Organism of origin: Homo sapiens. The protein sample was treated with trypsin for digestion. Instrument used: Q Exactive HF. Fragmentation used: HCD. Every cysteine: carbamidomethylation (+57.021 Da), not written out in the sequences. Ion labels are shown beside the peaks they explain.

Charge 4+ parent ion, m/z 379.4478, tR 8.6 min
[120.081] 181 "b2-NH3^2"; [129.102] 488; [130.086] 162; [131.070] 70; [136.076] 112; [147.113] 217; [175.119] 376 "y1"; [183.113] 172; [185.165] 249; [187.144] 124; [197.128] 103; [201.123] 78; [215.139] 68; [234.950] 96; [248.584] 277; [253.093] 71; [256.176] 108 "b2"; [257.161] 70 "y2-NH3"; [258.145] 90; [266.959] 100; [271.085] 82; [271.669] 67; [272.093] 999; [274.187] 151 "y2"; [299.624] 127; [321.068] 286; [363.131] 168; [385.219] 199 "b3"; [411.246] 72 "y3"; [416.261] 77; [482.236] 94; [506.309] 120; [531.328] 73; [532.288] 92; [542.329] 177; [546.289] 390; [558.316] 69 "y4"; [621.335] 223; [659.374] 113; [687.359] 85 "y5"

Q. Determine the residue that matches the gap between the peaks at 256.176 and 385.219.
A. Gap 129.043: glutamate (E), residue mass 129.043.

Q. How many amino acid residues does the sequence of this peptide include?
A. Residues: 12.

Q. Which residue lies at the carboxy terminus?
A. Arginine, i.e. R.

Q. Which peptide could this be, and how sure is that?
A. RVEEGEKEFHVR
Est. probability: 99%

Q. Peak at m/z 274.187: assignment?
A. m/z 274.187: y2, the last 2 residues (VR), charge 1+.

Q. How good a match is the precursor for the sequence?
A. Calculation gives m/z 379.4482, hence an error of -1.1 ppm.

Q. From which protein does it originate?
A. Platelet-activating factor acetylhydrolase 2, cytoplasmic (PAFAH2, Q99487), residues 170 to 181.